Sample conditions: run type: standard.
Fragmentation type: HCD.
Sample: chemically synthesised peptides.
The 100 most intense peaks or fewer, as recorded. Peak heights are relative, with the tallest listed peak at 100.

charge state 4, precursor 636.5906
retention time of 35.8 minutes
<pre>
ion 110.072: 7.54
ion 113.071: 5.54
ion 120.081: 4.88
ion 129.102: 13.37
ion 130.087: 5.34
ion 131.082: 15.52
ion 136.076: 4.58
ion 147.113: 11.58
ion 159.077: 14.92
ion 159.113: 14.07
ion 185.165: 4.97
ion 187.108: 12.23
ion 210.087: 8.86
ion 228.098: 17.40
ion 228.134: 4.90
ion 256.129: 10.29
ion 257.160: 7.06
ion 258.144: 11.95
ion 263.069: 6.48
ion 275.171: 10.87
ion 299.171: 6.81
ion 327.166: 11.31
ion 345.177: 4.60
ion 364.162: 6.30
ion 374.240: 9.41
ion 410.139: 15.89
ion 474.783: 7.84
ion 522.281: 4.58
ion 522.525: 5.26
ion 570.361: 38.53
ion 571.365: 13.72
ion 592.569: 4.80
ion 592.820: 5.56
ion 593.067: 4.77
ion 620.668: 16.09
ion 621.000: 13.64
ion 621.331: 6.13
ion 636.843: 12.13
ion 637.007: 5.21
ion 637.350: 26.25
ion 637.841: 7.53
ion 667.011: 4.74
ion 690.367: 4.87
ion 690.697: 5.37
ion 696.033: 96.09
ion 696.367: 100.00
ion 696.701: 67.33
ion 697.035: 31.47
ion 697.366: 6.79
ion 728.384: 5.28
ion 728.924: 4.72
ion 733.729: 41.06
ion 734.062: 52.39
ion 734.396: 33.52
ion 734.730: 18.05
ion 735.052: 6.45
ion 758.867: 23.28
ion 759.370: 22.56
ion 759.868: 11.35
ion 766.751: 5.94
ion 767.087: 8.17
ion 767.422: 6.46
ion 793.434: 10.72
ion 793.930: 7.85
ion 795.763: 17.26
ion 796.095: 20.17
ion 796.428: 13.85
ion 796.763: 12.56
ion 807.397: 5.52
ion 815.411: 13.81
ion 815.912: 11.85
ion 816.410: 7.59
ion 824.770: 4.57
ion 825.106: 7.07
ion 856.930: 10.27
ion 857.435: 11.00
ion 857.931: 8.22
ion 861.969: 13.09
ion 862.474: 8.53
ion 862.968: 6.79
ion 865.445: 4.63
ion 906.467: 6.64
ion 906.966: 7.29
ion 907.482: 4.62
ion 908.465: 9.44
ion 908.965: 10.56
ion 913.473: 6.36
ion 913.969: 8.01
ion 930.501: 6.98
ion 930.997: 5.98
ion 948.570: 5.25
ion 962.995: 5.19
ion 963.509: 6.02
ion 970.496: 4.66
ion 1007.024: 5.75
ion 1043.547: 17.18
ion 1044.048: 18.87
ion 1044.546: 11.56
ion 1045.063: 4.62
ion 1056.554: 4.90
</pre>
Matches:
- ASSVLPEHHEAFNRLLGDPVVQK, high
Precursor error: +1.6 ppm
Cleavages seen: 13 of 22
Peak annotations:
696.367 → y18³⁺+i
696.033 → y18³⁺
696.701 → y18³⁺+2i
734.062 → y19³⁺+i
733.729 → y19³⁺
570.361 → y5
734.396 → y19³⁺+2i
697.035 → y18³⁺+3i
796.095 → y21³⁺+i
1044.048 → y18²⁺+i
734.730 → y19³⁺+3i
228.098 → b3-H2O
795.763 → y21³⁺
1043.547 → y18²⁺
620.668 → y16³⁺
131.082 → a2
159.077 → b2
159.113 → internal SV-CO
796.428 → y21³⁺+2i
571.365 → y5+i
621.000 → y16³⁺+i
129.102 → y1-H2O
861.969 → y15²⁺
796.763 → y21³⁺+3i
187.108 → internal SV
258.144 → y2-NH3
147.113 → y1
1044.546 → y18²⁺+2i
327.166 → b4-H2O
275.171 → y2
793.434 → y14²⁺
374.240 → y3
862.474 → y15²⁺+i
767.087 → y20³⁺+i
793.930 → y14²⁺+i
110.072 → imm(H)
825.106 → y22³⁺+i
257.160 → y2-H2O
930.501 → y16²⁺
767.422 → y20³⁺+2i
364.162 → internal PEH
621.331 → y16³⁺+2i
930.997 → y16²⁺+i
766.751 → y20³⁺
130.087 → y1-NH3
228.134 → internal VQ
120.081 → imm(F)
728.924 → y13²⁺
345.177 → b4
824.770 → y22³⁺